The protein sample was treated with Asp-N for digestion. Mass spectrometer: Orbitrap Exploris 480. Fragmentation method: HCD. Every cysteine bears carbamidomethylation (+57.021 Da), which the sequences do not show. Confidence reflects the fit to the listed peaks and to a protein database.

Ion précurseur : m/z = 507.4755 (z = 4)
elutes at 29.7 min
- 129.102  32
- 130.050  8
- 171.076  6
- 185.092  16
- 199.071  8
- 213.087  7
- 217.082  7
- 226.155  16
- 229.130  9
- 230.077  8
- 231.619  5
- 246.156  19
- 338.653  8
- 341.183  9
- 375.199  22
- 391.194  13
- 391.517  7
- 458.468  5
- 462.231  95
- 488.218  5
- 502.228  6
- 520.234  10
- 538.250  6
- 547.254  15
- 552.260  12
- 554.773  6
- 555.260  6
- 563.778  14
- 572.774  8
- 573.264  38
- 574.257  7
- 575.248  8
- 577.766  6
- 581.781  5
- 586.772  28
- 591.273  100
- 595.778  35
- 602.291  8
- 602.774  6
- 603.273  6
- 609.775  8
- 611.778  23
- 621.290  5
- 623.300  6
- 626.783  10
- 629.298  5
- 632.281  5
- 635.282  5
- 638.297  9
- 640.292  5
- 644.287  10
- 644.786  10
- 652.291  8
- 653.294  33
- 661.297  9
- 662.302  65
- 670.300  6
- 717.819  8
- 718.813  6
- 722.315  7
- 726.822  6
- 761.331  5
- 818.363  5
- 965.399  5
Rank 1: DPKM(ox)SETERQSMESERA - secure
Modified residues: oxidation on M4; Intensity explained: 66%; Cleavages seen: 13 of 16; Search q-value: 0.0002; Order taken from the database: D1-P2, R9-Q10, R16-A17
Identified fragments:
- 185.092: a(2)
- 199.071: internal SE-18
- 213.087: b(2)
- 217.082: internal SE
- 226.155: internal PK
- 229.130: y(2)-17
- 231.619: y(4)^2
- 246.156: y(2)
- 341.183: b(3)
- 375.199: y(3)
- 462.231: y(4)
- 488.218: b(4)
- 502.228: internal ESER
- 538.250: y(9)-18^2
- 547.254: y(9)^2
- 573.264: y(5)-18
- 575.248: b(5)
- 591.273: y(5)
- 602.774: y(10)-18^2
- 603.273: y(10)-18^2+i
- 609.775: b(10)^2
- 611.778: y(10)^2
- 640.292: b(6)-64
- 644.287: b(11)-18^2
- 644.786: b(11)-18^2+i
- 653.294: b(11)^2
- 662.302: y(11)^2
- 717.819: y(12)-18^2
- 718.813: b(12)^2
- 722.315: y(6)
- 726.822: y(12)^2
- 761.331: y(13)-18^2